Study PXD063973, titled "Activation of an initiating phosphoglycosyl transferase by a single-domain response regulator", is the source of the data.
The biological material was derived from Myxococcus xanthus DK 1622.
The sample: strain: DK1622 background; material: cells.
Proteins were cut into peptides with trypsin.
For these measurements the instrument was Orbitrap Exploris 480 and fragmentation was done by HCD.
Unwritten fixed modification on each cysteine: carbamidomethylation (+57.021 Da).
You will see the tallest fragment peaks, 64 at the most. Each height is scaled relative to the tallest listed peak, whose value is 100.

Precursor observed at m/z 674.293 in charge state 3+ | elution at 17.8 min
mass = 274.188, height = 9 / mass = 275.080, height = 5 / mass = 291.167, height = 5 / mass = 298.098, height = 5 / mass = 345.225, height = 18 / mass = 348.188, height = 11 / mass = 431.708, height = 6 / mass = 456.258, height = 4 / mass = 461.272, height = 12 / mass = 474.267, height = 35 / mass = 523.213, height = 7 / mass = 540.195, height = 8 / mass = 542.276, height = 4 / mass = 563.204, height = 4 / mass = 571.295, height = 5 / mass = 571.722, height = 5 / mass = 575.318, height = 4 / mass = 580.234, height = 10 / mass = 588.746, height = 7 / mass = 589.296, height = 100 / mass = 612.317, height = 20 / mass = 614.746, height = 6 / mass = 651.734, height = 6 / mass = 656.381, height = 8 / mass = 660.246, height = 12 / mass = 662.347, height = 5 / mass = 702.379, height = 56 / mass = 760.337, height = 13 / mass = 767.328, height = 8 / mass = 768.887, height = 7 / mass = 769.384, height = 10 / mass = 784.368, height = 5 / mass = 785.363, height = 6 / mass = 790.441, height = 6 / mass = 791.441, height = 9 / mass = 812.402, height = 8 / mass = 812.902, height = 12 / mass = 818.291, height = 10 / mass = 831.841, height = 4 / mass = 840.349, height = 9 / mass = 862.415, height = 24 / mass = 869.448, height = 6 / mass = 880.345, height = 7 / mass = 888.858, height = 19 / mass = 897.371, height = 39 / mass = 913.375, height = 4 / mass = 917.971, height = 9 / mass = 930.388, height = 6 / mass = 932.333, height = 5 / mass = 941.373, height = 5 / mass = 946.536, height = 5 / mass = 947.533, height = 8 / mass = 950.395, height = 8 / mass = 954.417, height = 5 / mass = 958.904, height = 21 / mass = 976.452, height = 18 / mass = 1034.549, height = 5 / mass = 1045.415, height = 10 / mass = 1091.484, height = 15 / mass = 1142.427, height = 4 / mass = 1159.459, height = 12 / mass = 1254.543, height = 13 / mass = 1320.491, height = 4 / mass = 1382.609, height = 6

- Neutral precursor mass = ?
  Neutral mass: 2019.857 Da; formula: (m/z − 1.00728) × 3.

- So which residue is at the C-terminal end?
  Arginine (R).

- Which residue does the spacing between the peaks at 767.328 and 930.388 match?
  They sit 163.060 apart, and that matches tyrosine (Y) (residue mass 163.063).

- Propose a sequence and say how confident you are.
  1. NLNCHQYDNCLDEAVR (almost certain)

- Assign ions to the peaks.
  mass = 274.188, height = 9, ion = y2+ / mass = 275.080, height = 5, ion = NC internal / mass = 291.167, height = 5, ion = unassigned / mass = 298.098, height = 5, ion = CH internal / mass = 345.225, height = 18, ion = y3+ / mass = 348.188, height = 11, ion = unassigned / mass = 431.708, height = 6, ion = y7++ / mass = 456.258, height = 4, ion = y4-H2O+ / mass = 461.272, height = 12, ion = unassigned / mass = 474.267, height = 35, ion = y4+ / mass = 523.213, height = 7, ion = b8++ / mass = 540.195, height = 8, ion = NCHQ internal / mass = 542.276, height = 4, ion = unassigned / mass = 563.204, height = 4, ion = unassigned / mass = 571.295, height = 5, ion = unassigned / mass = 571.722, height = 5, ion = b9-NH3++ / mass = 575.318, height = 4, ion = unassigned / mass = 580.234, height = 10, ion = b9++ / mass = 588.746, height = 7, ion = unassigned / mass = 589.296, height = 100, ion = y5+ / mass = 612.317, height = 20, ion = unassigned / mass = 614.746, height = 6, ion = unassigned / mass = 651.734, height = 6, ion = b10-NH3++ / mass = 656.381, height = 8, ion = unassigned / mass = 660.246, height = 12, ion = b10++ / mass = 662.347, height = 5, ion = unassigned / mass = 702.379, height = 56, ion = y6+ / mass = 760.337, height = 13, ion = y12++ / mass = 767.328, height = 8, ion = b6+ / mass = 768.887, height = 7, ion = unassigned / mass = 769.384, height = 10, ion = unassigned / mass = 784.368, height = 5, ion = unassigned / mass = 785.363, height = 6, ion = unassigned / mass = 790.441, height = 6, ion = unassigned / mass = 791.441, height = 9, ion = unassigned / mass = 812.402, height = 8, ion = unassigned / mass = 812.902, height = 12, ion = unassigned / mass = 818.291, height = 10, ion = unassigned / mass = 831.841, height = 4, ion = y13-NH3++ / mass = 840.349, height = 9, ion = y13++ / mass = 862.415, height = 24, ion = y7+ / mass = 869.448, height = 6, ion = unassigned / mass = 880.345, height = 7, ion = unassigned / mass = 888.858, height = 19, ion = y14-NH3++ / mass = 897.371, height = 39, ion = y14++ / mass = 913.375, height = 4, ion = unassigned / mass = 917.971, height = 9, ion = unassigned / mass = 930.388, height = 6, ion = b7+ / mass = 932.333, height = 5, ion = unassigned / mass = 941.373, height = 5, ion = unassigned / mass = 946.536, height = 5, ion = unassigned / mass = 947.533, height = 8, ion = unassigned / mass = 950.395, height = 8, ion = unassigned / mass = 954.417, height = 5, ion = unassigned / mass = 958.904, height = 21, ion = unassigned / mass = 976.452, height = 18, ion = y8+ / mass = 1034.549, height = 5, ion = unassigned / mass = 1045.415, height = 10, ion = b8+ / mass = 1091.484, height = 15, ion = y9+ / mass = 1142.427, height = 4, ion = b9-NH3+ / mass = 1159.459, height = 12, ion = b9+ / mass = 1254.543, height = 13, ion = y10+ / mass = 1320.491, height = 4, ion = unassigned / mass = 1382.609, height = 6, ion = y11+

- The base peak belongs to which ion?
  You are looking at y5+ at m/z 589.296, which corresponds to the last 5 residues (DEAVR), charge 1+.

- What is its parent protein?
  Uncharacterized protein (MXAN_4033, Q1D561), residues 28 to 43.

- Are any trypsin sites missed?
  Zero missed sites.

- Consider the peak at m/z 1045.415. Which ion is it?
  For m/z 1045.415, the assignment is b8+: the first 8 residues (NLNCHQYD), charge 1+.